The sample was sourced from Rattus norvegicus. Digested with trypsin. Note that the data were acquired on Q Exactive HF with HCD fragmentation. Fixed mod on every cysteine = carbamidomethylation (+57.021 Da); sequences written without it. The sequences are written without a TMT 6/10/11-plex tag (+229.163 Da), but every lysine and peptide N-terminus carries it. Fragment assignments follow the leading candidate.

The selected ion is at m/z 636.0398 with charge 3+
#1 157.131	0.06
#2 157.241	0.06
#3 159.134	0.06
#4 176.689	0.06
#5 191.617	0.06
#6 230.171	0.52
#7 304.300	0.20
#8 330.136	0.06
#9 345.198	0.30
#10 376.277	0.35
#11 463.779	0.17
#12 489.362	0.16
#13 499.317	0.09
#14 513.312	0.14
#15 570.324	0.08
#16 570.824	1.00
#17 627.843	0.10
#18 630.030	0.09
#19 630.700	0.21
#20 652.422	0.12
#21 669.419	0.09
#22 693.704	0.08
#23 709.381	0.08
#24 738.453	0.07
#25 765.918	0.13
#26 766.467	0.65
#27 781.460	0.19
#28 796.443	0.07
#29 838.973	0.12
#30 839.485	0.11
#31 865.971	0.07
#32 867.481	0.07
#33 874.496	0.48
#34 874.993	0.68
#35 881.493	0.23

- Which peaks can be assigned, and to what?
  376.277 [y1], 489.362 [y2], 652.422 [y3], 766.467 [y4], 881.493 [y5], 669.419 [y7 2+], 781.460 [y9 2+], 345.198 [b1], 463.779 [b4 2+], 513.312 [b5 2+], 570.824 [b6 2+], 627.843 [b7 2+], 709.381 [b8 2+], 765.918 [b9 2+], 630.030 [precursor-H2O 3+], 230.171 [intact tag]

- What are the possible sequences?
  DSHKVDNYLK
Estimated confidence: almost certain